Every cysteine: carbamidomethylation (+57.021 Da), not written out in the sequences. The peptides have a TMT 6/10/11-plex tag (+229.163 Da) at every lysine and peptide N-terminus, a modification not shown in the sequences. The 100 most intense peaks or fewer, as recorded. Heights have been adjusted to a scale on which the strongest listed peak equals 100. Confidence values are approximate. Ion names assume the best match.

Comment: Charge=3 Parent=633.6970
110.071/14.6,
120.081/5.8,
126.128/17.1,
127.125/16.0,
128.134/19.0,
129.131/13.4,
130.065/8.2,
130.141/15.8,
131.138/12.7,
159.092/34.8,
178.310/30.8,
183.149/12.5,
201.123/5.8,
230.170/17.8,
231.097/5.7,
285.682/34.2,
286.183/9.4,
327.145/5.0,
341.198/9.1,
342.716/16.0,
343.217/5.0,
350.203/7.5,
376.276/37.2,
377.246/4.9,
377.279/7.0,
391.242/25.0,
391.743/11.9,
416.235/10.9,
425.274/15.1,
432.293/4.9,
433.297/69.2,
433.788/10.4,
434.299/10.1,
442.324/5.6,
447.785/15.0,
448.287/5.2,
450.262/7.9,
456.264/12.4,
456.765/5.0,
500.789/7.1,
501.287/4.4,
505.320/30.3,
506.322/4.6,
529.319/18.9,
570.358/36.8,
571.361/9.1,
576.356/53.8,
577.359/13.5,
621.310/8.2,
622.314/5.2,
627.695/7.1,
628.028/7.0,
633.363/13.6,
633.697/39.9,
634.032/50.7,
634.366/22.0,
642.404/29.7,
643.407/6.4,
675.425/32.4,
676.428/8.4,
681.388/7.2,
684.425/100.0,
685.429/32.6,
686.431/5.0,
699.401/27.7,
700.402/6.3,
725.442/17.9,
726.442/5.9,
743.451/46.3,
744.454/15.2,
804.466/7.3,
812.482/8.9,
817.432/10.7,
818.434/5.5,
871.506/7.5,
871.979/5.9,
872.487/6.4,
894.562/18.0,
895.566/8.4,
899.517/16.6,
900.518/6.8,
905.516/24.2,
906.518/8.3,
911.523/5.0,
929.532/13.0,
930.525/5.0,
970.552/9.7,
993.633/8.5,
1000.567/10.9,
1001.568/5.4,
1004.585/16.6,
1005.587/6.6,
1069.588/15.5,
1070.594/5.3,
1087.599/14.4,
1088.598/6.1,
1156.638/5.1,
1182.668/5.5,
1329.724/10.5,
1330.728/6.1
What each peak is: {"376.28": "y1", "433.30": "y2", "570.36": "y3", "285.68": "y3++", "699.40": "y4", "350.20": "y4++", "812.48": "y5", "899.52": "y6", "450.26": "y6++", "970.55": "y7", "1156.64": "y8", "416.24": "b2", "529.32": "b3", "642.40": "b4", "743.45": "b5", "929.53": "b6", "1000.57": "b7", "1087.60": "b8", "1329.72": "b10", "681.39": "y4-H2O", "341.20": "y4-H2O++", "725.44": "b5-H2O", "911.52": "b6-H2O", "1069.59": "b8-H2O", "1182.67": "b9-H2O", "627.70": "precursor-H2O+++", "633.70": "precursor+++", "201.12": "int SL", "110.07": "imm. H", "159.09": "imm. W", "230.17": "cleaved tag", "126.13": "tag reporter", "127.13": "tag reporter", "128.13": "tag reporter", "129.13": "tag reporter", "130.14": "tag reporter", "131.14": "tag reporter", "286.18": "y3++ 13C", "377.28": "y1 13C", "434.30": "y2 13C", "571.36": "y3 13C", "628.03": "precursor-H2O+++ 13C", "634.03": "precursor+++ 13C", "634.37": "precursor+++ 13C2", "643.41": "b4 13C", "700.40": "y4 13C", "726.44": "b5-H2O 13C", "744.45": "b5 13C", "900.52": "y6 13C", "1001.57": "b7 13C", "1070.59": "b8-H2O 13C", "1088.60": "b8 13C", "1330.73": "b10 13C"}
What it could be:
1. ADIITWASLEHGK	almost certain
Molecular formula: C81[13C]8H141N19[15N]2O24
Calculated mass: 1898.0667 Da
Precursor error: +1.3 ppm
Intensity explained: 57%
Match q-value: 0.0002
Residues the ladder does not order: A1-D2
Likely co-fragmented peptide: VLQNPIVTEVAEK, 3+, precursor 633.39. Ions: b2 442.32, y2 505.32, y3 576.36, y4 675.43, b4 684.43, y5 804.47, b6 894.56, y6 905.52, b7 993.63, y7 1004.59

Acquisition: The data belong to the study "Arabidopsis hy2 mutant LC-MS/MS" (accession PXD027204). Source species: Arabidopsis thaliana. Conditions of this sample: strain: Col-4; material: seedlings; genotype: wild type; medium: half-strength Murashige and Skoog, 1% sucrose, agar; fraction: 5. Peptides were generated by digestion with trypsin. Acquired on Orbitrap Fusion Lumos with HCD.